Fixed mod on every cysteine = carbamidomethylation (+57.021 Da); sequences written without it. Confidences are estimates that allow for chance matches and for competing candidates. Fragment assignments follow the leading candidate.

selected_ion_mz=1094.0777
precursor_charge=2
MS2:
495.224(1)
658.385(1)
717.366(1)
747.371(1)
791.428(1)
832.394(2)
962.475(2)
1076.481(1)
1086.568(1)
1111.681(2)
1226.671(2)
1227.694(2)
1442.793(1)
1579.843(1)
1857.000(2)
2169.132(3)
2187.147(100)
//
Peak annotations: y6 = 658.385; y11 = 1111.681; y14 +SEN(deam) = 1442.793; y15 +H = 1579.843; b4 = 495.224; b7 +LHS = 832.394; b9 +EN(deam) = 1076.481; precursor = 2187.147
Best hit: MTVYLHSEN(deam)GILGLGPFPLK
How sure: strong
Formula: C102H159N23O28S; Bonds covered: 6 of 19; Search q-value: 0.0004

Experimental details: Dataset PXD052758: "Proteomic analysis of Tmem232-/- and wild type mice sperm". The sample originates from Mus musculus. Sample details: material: sperm from caudal epididymis; time: 8 weeks old; multiplexed genotypes: Tmem232 knockout and wild type. The digestion used trypsin. Data acquired on timsTOF Pro. Where isotope peaks gave a fragment's charge, it was converted to its singly charged m/z.